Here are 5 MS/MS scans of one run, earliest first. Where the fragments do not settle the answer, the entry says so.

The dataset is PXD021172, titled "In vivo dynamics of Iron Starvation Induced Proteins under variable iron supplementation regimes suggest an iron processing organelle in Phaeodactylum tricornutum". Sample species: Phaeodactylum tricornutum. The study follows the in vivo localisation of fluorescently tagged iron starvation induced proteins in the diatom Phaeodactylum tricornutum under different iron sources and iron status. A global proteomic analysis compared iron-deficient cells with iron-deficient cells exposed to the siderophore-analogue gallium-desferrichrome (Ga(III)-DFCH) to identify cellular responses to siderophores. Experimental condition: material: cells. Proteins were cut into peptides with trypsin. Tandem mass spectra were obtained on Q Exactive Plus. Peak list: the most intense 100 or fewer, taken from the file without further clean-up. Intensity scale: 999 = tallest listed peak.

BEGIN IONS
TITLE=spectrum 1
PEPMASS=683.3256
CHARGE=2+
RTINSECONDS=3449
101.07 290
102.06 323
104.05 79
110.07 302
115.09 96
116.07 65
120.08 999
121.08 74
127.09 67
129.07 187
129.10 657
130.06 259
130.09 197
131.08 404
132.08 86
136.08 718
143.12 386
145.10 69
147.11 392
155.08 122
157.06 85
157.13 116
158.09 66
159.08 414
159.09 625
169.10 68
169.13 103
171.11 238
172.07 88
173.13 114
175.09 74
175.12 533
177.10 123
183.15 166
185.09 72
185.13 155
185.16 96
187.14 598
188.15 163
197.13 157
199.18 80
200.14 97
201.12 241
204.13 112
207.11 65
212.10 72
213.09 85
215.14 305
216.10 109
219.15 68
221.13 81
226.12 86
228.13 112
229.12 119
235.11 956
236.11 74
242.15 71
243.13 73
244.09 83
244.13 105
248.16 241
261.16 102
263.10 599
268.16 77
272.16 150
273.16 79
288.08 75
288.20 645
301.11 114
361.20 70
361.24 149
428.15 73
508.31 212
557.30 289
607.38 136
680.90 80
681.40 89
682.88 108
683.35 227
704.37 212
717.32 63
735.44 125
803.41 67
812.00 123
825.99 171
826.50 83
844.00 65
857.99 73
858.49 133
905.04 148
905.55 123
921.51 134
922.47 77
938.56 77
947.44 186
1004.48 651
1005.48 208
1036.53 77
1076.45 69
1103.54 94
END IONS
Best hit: DFVGGE(+57.02)FPGDLR
Confidence in the match: moderate
Assigned peaks: F immonium at 120.08, F immonium 13C at 121.08, y1-NH3 at 158.09, y1 at 175.12, a2 at 235.11, a2 13C at 236.11, b2 at 263.10, y2 at 288.20, int(GGE(+57.02)) at 301.11, y5 at 557.30, y6 at 704.37, y8 at 947.44, y9 at 1004.48, y9 13C at 1005.48, y10 at 1103.54

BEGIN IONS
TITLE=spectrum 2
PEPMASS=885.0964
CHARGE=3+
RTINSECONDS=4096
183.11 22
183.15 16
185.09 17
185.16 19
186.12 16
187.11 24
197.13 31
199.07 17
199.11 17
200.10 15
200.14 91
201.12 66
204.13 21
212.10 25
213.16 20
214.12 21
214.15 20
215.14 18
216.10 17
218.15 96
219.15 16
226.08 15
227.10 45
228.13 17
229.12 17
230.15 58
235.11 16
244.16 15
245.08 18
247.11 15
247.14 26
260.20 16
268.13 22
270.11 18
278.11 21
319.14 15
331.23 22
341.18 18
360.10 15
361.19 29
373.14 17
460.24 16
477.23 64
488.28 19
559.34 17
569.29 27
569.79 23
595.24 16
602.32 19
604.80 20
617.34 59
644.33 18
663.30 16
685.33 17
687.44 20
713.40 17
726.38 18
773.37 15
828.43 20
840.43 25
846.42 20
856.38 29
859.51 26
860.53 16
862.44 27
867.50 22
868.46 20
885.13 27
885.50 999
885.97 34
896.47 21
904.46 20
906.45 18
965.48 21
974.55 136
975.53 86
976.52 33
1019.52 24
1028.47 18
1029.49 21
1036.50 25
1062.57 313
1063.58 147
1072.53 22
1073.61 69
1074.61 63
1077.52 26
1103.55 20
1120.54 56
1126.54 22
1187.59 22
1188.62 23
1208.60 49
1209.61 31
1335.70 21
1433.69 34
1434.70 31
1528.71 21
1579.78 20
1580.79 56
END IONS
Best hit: NTGH(+57.02)LEFPLAAYVM(+15.99)AGSADNGFVAK
Confidence in the match: very low
Close rivals: NTGHLE(+57.02)FPLAAYVM(+15.99)AGSADNGFVAK [very low]
Same sequence; the site is what is uncertain.
Assigned peaks (best match): b2-NH3 at 199.07, y2-H2O at 200.14, y2-NH3 at 201.12, b2 at 216.10, y2 at 218.15, b8++ at 477.23, b10++ at 569.29, b10++ 13C at 569.79, b11++ at 604.80, b7 at 856.38, y11 at 1036.50, b10-NH3 at 1120.54, b11 at 1208.60, b11 13C at 1209.61

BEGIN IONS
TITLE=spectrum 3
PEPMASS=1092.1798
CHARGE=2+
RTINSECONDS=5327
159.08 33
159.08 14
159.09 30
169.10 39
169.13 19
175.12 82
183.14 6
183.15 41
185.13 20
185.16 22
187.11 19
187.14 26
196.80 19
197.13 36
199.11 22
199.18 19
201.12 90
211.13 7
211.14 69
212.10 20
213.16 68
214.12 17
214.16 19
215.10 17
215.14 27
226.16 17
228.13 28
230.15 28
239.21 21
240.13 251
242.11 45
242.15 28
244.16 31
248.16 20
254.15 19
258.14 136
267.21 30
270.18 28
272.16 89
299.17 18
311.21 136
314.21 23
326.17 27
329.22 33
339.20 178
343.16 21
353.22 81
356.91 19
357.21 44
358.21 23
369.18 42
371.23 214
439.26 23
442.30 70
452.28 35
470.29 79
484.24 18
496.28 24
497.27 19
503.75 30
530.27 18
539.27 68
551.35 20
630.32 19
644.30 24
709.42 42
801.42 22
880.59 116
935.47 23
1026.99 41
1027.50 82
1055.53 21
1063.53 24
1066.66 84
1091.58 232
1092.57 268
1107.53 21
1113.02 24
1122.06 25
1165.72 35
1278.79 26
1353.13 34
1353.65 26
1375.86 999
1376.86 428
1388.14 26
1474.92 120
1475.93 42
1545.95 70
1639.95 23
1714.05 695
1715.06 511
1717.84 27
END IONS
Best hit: not identified

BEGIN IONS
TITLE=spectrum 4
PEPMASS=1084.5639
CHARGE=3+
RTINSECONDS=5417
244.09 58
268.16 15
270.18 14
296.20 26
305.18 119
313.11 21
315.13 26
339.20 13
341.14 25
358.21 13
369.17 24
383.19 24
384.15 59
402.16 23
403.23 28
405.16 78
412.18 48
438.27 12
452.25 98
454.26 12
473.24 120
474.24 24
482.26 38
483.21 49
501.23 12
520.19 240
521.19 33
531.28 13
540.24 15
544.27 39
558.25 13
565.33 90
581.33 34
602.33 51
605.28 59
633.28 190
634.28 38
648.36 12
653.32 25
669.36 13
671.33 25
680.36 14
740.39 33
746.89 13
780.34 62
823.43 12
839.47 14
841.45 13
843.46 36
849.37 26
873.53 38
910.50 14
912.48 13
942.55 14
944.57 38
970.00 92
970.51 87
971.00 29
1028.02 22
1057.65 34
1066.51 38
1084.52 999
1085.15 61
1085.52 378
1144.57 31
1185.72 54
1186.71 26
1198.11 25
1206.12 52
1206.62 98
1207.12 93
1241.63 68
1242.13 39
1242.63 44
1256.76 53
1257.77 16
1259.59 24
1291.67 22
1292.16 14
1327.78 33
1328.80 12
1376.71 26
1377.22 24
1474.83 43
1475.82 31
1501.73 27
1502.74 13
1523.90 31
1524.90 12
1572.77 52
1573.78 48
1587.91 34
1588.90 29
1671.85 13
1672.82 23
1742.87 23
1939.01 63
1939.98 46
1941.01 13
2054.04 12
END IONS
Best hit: N(+0.98)GAASVGLVAPLFDPVAVANKDWDQIAQNAAK
Confidence in the match: very high
Assigned peaks: b3 at 244.09, int(VAP) at 268.16, int(VGL) at 270.18, b4 at 315.13, y7++ at 358.21, int(DPVA) at 383.19, b5-H2O at 384.15, b5 at 402.16, y4 at 403.23, int(PVAVA) at 438.27, a6 at 473.24, a6 13C at 474.24, b6-H2O at 483.21, b6 at 501.23, y5 at 531.28, b7-H2O at 540.24, b7 at 558.25, y6 at 602.33, b8-H2O at 653.32, int(PLFDPV) at 669.36, b8 at 671.33, b10-H2O at 823.43, b10 at 841.45, y8 at 843.46, y17-H2O++ at 912.48, y18++ at 970.00, y18++ 13C at 970.51, y10 at 1144.57, y22++ at 1206.12, y22++ 13C at 1206.62, y22++ 13C2 at 1207.12, y23++ at 1241.63, y23++ 13C at 1242.13, y23++ 13C2 at 1242.63, y11 at 1259.59, y13 at 1501.73, y13 13C at 1502.74, y14 at 1572.77, y14 13C at 1573.78, y15 at 1671.85, y16 at 1742.87, y18 at 1939.01, y19 at 2054.04

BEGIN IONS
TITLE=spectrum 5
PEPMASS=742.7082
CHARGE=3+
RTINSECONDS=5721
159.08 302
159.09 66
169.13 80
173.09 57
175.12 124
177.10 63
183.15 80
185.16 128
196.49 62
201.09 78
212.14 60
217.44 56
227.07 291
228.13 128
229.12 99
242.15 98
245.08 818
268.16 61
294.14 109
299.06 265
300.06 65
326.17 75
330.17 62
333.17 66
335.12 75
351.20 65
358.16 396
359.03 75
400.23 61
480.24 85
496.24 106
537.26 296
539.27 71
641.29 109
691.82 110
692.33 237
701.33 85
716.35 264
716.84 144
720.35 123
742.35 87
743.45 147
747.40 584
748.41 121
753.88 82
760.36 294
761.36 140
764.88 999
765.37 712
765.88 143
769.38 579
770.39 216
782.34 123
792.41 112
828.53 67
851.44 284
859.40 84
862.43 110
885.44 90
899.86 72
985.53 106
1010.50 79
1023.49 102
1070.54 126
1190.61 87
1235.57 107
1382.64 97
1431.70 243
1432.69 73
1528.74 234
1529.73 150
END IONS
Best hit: unassigned